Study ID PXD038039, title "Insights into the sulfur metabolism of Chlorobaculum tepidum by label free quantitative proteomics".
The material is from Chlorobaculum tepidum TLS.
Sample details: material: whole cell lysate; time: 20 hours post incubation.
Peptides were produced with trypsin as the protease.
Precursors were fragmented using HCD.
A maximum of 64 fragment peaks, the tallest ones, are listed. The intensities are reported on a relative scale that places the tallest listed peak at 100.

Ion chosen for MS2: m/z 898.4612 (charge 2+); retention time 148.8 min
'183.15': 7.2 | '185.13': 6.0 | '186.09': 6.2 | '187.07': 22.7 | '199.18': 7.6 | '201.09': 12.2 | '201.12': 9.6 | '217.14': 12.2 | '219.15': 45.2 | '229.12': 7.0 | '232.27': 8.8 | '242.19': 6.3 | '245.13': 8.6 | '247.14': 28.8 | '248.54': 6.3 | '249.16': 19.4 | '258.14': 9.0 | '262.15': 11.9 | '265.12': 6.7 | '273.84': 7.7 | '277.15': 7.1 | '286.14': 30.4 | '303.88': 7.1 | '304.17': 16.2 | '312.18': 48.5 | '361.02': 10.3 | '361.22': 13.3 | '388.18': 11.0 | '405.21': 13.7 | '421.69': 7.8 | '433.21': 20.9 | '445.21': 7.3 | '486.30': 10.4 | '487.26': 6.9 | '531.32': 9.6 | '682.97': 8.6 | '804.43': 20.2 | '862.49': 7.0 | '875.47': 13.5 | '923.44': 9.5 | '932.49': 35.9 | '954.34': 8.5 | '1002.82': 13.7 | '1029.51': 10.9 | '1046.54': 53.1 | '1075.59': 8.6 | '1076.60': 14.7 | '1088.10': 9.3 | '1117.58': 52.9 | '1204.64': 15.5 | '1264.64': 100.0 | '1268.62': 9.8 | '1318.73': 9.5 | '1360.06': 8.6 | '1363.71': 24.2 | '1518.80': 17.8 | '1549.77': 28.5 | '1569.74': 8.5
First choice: FVGEVFANGASWAVVSR
Estimated confidence: 99%
Mods: none
Molecular formula: C83H122N22O23
Calculated mass: 1794.9053 Da
Precursor mass error: +1.4 ppm
Share of listed intensity explained: 60%
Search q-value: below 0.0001
Species: Chlorobaculum tepidum
Neutral mass: 1794.908 Da
Interpreted peaks: 186.09 int. AN; 187.07 int. GE; 201.12 int. EV-CO; 219.15 a2; 229.12 int. EV; 247.14 b2; 262.15 y2; 286.14 int. VGE; 304.17 b3; 361.22 y3; 405.21 a4; 433.21 b4; 531.32 y5; 804.43 y7; 875.47 y8; 932.49 y9; 1029.51 y10-NH3; 1046.54 y10; 1117.58 y11; 1264.64 y12; 1363.71 y13; 1549.77 y15